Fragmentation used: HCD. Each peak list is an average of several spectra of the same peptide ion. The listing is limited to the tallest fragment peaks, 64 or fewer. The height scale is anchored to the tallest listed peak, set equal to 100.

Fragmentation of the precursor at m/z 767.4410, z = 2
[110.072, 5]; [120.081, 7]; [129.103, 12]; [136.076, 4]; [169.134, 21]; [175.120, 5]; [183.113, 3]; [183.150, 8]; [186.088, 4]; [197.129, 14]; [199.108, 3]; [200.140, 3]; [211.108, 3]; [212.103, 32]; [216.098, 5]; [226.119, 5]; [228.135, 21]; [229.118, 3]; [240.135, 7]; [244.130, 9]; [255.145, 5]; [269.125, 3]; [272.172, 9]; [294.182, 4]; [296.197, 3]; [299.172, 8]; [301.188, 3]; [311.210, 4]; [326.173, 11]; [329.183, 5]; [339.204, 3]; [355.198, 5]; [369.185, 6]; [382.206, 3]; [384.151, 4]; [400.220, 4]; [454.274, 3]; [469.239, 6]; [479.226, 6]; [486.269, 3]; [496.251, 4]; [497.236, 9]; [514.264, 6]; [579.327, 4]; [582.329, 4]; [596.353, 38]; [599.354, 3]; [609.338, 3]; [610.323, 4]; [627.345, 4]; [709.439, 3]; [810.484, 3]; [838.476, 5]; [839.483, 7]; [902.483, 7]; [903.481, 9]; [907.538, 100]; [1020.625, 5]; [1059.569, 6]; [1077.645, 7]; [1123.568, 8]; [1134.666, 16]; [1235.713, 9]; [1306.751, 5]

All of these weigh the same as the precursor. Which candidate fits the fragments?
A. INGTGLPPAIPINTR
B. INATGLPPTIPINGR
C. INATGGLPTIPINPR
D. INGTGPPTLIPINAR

Best fit: C
Matched b and y ion counts: 3 for A, 8 for B, 17 for C and 3 for D.

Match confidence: 99%
Peak labels:
ion	m/z
y8+	907.538
y5+	596.353
internal-NP	212.103
b2+	228.135
y11+	1134.666
y2+	272.172
y12+	1235.713
b6-NH3+	497.236
b3+	299.172
y10+	1077.645
b6+	514.264
y3-NH3+	369.185
y1+	175.120
internal-TGG	216.098
y2-NH3+	255.145
y9+	1020.625
internal-TGGL	329.183
y13+	1306.751
b7-NH3+	610.323
y5-NH3+	579.327
b7+	627.345
b6-H2O+	496.251
b4+	400.220
internal-NA	186.088
y6+	709.439
y7+	810.484
internal-PT	199.108
a7+	599.354
b7-H2O+	609.338
b2-NH3+	211.108
b4-H2O+	382.206
a2+	200.140
a6+	486.269
y8++	454.274